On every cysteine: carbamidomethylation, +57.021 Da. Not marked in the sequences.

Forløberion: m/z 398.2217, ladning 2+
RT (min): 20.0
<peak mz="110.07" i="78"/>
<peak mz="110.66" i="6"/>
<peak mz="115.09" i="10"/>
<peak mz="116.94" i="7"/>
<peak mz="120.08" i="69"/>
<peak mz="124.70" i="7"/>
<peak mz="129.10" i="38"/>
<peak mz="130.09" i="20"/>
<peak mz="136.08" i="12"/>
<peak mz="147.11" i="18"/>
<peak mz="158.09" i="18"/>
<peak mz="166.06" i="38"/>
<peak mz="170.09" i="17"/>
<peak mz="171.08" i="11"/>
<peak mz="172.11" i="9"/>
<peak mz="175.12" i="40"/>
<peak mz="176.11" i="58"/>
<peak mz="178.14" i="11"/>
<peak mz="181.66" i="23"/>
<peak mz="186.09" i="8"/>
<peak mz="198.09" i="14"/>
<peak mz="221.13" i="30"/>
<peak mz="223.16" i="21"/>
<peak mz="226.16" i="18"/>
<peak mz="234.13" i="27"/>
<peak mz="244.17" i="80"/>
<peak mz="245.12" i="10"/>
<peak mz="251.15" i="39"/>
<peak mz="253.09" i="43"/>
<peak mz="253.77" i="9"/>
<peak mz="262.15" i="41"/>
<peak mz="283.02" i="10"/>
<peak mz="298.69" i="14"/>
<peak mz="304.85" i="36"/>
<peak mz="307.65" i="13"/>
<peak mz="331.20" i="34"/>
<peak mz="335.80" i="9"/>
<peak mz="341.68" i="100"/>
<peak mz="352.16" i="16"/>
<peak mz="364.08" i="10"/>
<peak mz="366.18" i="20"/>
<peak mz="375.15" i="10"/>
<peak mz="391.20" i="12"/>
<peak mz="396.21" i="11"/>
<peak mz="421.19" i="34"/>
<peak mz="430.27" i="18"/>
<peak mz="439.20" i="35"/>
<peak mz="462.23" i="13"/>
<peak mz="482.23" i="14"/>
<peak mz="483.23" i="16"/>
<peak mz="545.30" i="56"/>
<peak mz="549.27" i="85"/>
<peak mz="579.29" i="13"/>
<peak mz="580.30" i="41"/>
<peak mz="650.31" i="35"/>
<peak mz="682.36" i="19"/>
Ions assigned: 147.11 -> y1, 244.17 -> y2, 331.20 -> y3, 430.27 -> y4, 545.30 -> y5, 682.36 -> y6, 341.68 -> y6^2, 251.15 -> b2, 366.18 -> b3, 129.10 -> y1-18, 130.09 -> y1-17, 226.16 -> y2-18, 223.16 -> a2, 352.16 -> int HDV, 439.20 -> int HDVS, 110.07 -> Imm-H
Proposed sequence: IHDVSPK - 0.99
Elemental formula: C35H58N10O11; Error: +0.2 ppm; Matched intensity: 40%; Cleavages seen: 6 of 6; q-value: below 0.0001

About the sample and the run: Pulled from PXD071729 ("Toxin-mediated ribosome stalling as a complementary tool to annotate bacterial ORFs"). The biological material was derived from Mycobacterium tuberculosis H37Rv. Proteolytic enzyme: trypsin. The mass spectrometer was Orbitrap Eclipse.